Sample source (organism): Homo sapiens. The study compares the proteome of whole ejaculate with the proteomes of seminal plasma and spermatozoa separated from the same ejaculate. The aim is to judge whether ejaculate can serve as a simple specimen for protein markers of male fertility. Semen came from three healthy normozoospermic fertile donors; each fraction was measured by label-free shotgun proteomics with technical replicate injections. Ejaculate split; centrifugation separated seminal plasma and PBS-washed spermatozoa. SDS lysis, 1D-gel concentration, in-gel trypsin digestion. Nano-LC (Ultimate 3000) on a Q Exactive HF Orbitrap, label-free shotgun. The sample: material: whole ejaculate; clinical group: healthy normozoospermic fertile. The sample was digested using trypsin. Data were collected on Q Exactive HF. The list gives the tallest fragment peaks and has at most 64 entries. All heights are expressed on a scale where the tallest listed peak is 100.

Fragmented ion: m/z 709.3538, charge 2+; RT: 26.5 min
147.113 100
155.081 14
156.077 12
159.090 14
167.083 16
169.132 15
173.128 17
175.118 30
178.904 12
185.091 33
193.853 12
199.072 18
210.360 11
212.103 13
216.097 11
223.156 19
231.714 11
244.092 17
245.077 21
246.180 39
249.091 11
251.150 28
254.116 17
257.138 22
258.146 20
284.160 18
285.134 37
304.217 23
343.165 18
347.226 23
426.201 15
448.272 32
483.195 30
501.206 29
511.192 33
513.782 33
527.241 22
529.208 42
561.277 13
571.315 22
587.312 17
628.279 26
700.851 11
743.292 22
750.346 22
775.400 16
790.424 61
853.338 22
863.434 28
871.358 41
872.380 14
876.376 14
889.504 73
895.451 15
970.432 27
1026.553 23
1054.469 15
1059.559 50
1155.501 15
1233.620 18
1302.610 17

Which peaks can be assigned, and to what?
147.11 = y1; 246.18 = y2; 347.23 = y3; 448.27 = y4; 790.42 = y7; 889.50 = y8; 1026.55 = y9; 513.78 = y9^2; 587.31 = y10^2; 245.08 = b2; 529.21 = b4; 628.28 = b5; 743.29 = b6; 871.36 = b7; 970.43 = b8; 511.19 = b4-H2O; 853.34 = b7-H2O; 527.24 = b9-H2O^2; 1155.50 = b10-NH3; 501.21 = a4; 700.85 = precursor-NH3^2; 216.10 = int DQ-CO; 244.09 = int DQ; 257.14 = int FH-CO; 285.13 = int FH

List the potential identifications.
EDFHVDQVTTVK, probability 0.99

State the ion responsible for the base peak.
That peak, m/z 147.113, is y1: the last residue (K), charge 1+.

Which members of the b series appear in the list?
b2, b4, b5, b6, b7 and b8.

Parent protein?
Alpha-1-antitrypsin (SERPINA1, P01009), residues 230 to 241.

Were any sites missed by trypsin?
Zero.